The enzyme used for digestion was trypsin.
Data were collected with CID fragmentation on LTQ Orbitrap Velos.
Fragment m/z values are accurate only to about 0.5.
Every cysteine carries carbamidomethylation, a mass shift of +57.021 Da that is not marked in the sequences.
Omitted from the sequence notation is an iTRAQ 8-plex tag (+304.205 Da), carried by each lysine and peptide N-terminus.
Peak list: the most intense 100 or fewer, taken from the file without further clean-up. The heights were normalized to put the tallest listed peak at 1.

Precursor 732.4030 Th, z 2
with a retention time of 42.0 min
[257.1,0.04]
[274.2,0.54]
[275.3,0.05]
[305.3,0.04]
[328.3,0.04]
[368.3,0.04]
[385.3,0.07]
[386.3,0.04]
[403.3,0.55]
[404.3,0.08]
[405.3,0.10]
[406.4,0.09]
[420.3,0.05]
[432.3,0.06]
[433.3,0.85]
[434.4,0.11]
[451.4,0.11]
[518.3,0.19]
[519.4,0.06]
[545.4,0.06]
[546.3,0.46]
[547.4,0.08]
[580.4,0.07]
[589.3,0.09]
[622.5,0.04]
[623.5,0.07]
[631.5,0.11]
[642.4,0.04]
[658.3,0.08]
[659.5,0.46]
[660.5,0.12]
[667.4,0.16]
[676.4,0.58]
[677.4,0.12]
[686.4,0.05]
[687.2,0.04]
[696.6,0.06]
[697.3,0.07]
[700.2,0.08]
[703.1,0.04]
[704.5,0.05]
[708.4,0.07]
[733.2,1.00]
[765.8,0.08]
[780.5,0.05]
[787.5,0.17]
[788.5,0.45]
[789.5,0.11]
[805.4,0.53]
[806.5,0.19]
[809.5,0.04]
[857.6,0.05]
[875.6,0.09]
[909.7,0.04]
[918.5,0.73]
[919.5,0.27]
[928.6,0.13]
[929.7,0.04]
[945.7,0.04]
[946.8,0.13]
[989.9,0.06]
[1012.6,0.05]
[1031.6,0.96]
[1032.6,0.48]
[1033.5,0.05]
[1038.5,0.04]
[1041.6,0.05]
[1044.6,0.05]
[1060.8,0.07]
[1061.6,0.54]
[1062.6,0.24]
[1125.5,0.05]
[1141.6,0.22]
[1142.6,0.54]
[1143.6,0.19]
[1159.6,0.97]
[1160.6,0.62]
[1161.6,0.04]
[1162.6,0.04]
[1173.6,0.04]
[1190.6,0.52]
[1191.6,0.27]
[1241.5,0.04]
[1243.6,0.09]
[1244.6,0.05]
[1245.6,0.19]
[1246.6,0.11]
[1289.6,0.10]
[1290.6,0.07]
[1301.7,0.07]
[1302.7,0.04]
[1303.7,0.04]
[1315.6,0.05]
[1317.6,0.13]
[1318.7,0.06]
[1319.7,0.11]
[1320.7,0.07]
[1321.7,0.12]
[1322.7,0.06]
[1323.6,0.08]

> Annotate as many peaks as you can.
y2 +VR at 274.2, y3 +E at 403.3, y4 +D at 518.3, y5 +A at 589.3, y6 +S at 676.4, y7 +E at 805.4, y8 +I at 918.5, y9 +L at 1031.6, b1 +Q at 433.3, b2 +L at 546.3, b3 +I at 659.5, b4 +E at 788.5, b5 +S at 875.6, b7 +AD at 1061.6, b8 +E at 1190.6, b9 +V at 1289.6, y2-NH3 at 257.1, y3-H2O at 385.3, y6-H2O at 658.3, y7-H2O at 787.5, b3-NH3 at 642.4, b5-H2O at 857.6, b6-H2O at 928.6, b7-NH3 at 1044.6, b8-NH3 at 1173.6, a1 at 405.3, a3 at 631.5, y3 M+1 at 404.3, b1 M+1 at 434.4, y4 M+1 at 519.4, b2 M+1 at 547.4, b3 M+1 at 660.5, y6 M+1 at 677.4, b4 M+1 at 789.5, y7 M+1 at 806.5, y8 M+1 at 919.5, y9 M+1 at 1032.6, b7 M+1 at 1062.6, b8 M+1 at 1191.6, b9 M+1 at 1290.6

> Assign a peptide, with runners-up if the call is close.
QLIESADEVR (prob. 99%)

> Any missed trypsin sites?
None were missed.

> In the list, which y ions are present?
y2, y3, y4, y5, y6, y7, y8 and y9.

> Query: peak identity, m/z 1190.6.
Peak m/z 1190.6 -> b8: the first 8 residues (QLIESADE), charge 1+.

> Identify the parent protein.
Transcription initiation factor TFIID subunit (Taf1, A0A8I6A7M0, Rattus norvegicus), residues 1349 to 1358 (shared; other genes: 1).